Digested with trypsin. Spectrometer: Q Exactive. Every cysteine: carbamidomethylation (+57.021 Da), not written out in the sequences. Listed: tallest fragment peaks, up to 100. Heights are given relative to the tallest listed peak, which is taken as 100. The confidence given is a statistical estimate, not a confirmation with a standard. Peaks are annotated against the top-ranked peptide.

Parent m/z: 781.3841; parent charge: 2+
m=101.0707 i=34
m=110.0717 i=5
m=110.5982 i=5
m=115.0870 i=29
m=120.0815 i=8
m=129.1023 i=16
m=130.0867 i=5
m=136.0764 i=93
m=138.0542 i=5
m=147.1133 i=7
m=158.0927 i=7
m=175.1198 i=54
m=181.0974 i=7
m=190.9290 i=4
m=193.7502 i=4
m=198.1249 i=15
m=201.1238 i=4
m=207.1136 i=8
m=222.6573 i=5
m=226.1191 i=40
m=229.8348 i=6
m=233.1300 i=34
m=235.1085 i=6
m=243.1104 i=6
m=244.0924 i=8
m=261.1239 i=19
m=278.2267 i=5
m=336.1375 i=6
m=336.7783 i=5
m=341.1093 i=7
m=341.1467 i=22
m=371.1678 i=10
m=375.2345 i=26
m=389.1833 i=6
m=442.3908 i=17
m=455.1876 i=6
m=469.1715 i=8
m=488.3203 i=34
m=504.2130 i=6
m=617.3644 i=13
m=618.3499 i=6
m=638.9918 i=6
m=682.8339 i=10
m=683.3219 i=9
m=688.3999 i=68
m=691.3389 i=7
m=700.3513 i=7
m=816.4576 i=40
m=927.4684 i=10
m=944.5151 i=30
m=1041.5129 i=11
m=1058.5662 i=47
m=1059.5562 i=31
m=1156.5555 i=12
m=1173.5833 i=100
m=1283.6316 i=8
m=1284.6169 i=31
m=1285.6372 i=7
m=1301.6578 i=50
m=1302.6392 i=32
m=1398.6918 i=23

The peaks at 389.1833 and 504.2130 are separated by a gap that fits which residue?
Peak-to-peak difference 115.0297; matches aspartate (D), residue mass 115.0269.

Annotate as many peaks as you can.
{"175.1198": "y1", "375.2345": "y3", "488.3203": "y4", "617.3644": "y5", "688.3999": "y6", "816.4576": "y7", "944.5151": "y8", "1058.5662": "y9", "1173.5833": "y10", "1301.6578": "y11", "1398.6918": "y12", "261.1239": "b2", "389.1833": "b3", "504.2130": "b4", "158.0927": "y1-NH3", "1156.5555": "y10-NH3", "1283.6316": "y11-H2O", "1284.6169": "y11-NH3", "691.3389": "y12-NH3²⁺", "243.1104": "b2-H2O", "371.1678": "b3-H2O", "233.1300": "a2", "198.1249": "int(PQ-CO)", "201.1238": "int(LS)", "226.1191": "int(PQ)", "244.0924": "int(QD)", "341.1467": "int(PQD)", "455.1876": "int(PQDN)", "101.0707": "imm. Q", "136.0764": "imm. Y"}

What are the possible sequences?
YPQDNQQAELSLR
Confidence: 99%

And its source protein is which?
SPOR domain-containing protein (FUT82_03105, A0AAE6IRM6, Treponema phagedenis), residues 230 to 242; number of other genes with the same peptide: 1.

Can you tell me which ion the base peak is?
The m/z 1173.5833 peak is y10, meaning the last 10 residues (DNQQAELSLR), charge 1+.